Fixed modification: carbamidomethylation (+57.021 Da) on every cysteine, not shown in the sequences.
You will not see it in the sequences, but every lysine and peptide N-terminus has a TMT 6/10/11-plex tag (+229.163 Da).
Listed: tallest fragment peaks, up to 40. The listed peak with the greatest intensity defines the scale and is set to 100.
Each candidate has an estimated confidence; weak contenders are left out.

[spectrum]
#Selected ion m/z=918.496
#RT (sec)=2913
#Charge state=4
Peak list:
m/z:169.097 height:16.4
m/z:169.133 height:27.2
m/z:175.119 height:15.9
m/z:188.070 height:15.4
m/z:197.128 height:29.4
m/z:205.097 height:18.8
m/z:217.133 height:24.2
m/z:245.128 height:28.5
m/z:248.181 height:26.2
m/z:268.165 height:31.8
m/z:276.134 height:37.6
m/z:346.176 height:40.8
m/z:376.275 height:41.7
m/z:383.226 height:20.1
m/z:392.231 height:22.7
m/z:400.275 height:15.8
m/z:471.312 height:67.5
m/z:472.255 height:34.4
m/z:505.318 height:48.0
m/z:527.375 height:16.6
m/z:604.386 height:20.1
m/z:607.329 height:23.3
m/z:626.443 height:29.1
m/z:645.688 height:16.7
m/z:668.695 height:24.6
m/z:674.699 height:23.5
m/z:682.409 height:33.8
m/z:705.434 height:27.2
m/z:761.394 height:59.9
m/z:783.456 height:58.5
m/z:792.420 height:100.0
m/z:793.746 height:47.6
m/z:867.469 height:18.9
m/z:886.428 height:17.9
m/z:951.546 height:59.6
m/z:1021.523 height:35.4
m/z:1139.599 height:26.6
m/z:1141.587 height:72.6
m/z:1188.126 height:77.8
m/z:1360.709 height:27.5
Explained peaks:
- 169.097: int AP
- 175.119: y1
- 217.133: int PF-CO
- 245.128: int PF
- 346.176: int PFT
- 400.275: b2
- 471.312: b3
- 682.409: b5
- 783.456: b6
- 792.420: y19^3+
- 951.546: b8
- 1139.599: y18^2+
- 1141.587: y11
- 1188.126: y19^2+
- 1360.709: y22^2+
What it could be: {"VAAPNTPAPFTPPQVEYYKPGAEDVVEAVR": "90%"}
PTMs: only the fixed ones | Monoisotopic mass: 3669.9448 Da | Precursor neutral mass: 3669.955 Da

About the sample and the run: The sample was prepared from Oceanidesulfovibrio marinus. Recorded for this sample: run type: fraction series; strain: CS1; material: cells. The proteins were cleaved with trypsin. Instrument and fragmentation method: Q Exactive Plus, HCD.